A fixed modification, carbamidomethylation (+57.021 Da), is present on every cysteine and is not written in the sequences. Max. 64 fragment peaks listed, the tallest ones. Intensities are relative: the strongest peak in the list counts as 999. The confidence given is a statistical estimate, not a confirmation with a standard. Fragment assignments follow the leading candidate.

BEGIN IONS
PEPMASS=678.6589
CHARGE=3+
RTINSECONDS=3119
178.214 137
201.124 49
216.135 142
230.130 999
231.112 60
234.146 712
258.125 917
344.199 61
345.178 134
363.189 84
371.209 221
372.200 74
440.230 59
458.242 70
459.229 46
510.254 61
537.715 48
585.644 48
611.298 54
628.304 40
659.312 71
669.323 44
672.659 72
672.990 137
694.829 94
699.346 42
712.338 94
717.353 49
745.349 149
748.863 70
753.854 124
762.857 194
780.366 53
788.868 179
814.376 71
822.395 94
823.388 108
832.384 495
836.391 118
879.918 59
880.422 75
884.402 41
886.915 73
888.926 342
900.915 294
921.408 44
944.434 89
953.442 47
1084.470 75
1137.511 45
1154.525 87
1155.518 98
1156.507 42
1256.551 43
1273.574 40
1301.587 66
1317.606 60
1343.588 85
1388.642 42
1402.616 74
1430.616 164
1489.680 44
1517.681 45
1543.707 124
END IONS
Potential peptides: no reliable match

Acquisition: Taxonomy: Macaca mulatta. Recorded for this sample: material: depleted plasma; health: cortical injury of primary motor cortex; time: 14 days after injury (before second infusion). Enzymatic digestion was performed using trypsin. These are HCD spectra acquired on Orbitrap Fusion Lumos.